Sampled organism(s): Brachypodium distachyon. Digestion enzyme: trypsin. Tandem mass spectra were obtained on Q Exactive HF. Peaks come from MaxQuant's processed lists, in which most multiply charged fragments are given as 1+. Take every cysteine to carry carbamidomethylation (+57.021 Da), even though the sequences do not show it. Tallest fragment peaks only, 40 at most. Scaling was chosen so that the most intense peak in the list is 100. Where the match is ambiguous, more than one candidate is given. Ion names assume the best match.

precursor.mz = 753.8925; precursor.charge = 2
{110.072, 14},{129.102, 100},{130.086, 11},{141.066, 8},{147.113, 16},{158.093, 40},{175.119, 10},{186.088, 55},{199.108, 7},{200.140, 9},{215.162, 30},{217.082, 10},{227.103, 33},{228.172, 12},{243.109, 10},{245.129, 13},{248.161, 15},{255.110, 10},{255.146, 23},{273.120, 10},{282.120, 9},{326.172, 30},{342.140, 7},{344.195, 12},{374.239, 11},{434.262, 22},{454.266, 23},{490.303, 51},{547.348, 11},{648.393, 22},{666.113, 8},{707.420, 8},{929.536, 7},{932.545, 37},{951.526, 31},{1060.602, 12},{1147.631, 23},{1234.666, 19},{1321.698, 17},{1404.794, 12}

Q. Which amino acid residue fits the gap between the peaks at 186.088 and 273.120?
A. gap=87.032; residue=serine (S); residue mass=87.032

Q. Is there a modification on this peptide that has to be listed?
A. None to report.

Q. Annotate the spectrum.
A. 147.11 [y1], 248.16 [y2], 434.26 [y4], 547.35 [y5], 648.39 [y6], 932.55 [y9], 1060.60 [y10], 1147.63 [y11], 1234.67 [y12], 1321.70 [y13], 186.09 [b2], 273.12 [b3], 129.10 [y1-H2O], 130.09 [y1-NH3], 255.11 [b3-H2O], 342.14 [b4-H2O], 158.09 [a2]

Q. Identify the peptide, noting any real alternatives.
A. NASSSQGNITLSVTK, 0.99

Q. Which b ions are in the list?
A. b2 and b3.

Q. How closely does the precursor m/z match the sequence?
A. Error +1.3 ppm vs. calculated m/z 753.8916.

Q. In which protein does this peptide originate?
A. 33 kDa subunit of oxygen evolving system of photosystem II (LOC100827507, I1H3F3), residues 273 to 287.

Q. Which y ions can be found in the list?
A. y1, y2, y4, y5, y6, y9, y10, y11, y12 and y13.